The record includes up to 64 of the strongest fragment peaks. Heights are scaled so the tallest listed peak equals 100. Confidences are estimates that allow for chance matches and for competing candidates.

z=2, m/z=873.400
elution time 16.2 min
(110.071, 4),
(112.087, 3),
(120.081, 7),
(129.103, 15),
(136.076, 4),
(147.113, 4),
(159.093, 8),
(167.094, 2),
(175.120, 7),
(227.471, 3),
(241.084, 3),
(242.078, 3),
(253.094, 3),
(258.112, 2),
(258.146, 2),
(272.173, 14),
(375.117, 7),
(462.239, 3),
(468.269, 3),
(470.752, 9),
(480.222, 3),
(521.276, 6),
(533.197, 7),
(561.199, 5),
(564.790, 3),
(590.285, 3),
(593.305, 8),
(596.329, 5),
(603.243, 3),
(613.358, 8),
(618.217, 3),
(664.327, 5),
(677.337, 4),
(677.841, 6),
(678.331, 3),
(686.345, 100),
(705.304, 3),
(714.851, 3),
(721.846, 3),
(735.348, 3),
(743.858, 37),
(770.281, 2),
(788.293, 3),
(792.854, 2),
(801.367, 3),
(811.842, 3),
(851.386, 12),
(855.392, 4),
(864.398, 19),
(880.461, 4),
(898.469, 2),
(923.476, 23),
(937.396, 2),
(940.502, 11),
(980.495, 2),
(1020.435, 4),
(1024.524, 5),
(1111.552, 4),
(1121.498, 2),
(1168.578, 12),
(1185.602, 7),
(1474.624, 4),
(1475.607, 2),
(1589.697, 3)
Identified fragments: y1 = 175.120, y2 = 272.173, y5 = 613.358, y8 = 940.502, y8^2+ = 470.752, y9^2+ = 521.276, y10^2+ = 564.790, y11 = 1185.602, y11^2+ = 593.305, y12^2+ = 686.345, y13^2+ = 743.858, y14^2+ = 801.367, b4 = 375.117, b5 = 561.199, b6 = 618.217, b14 = 1474.624, y4-NH3 = 468.269, y5-NH3 = 596.329, y8-NH3 = 923.476, y8-NH3^2+ = 462.239, y9-NH3 = 1024.524, y10-NH3 = 1111.552, y11-NH3 = 1168.578, y12-H2O^2+ = 677.337, y13-NH3^2+ = 735.348, y14-NH3^2+ = 792.854, b3-H2O = 242.078, b8-H2O = 788.293, a5 = 533.197, p-H2O^2+ = 864.398, EQ internal = 258.112, Imm-R-NH3 = 112.087, Imm-W = 159.093, y12-H2O^2+ 13C = 677.841
Matches: {"GSDDWGSTPTEQGRPR": 0.99}
Modified residues: none
Chemical formula: C71H108N24O28
Bonds covered: 10 of 15
Residues the ladder does not order: G1-S2, P9-E11, Q12-R14

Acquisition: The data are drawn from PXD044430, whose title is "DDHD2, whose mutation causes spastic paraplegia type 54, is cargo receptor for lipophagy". Species of origin: Homo sapiens. Conditions of this sample: strain: 293T; material: cell lysate; genotype: FLAG-DDHD2 overexpression; treatment: oleic acid; extract: anti-FLAG immunoprecipitation. Enzymatic digestion was performed using trypsin. Which instrument and fragmentation? Orbitrap Fusion Lumos and HCD.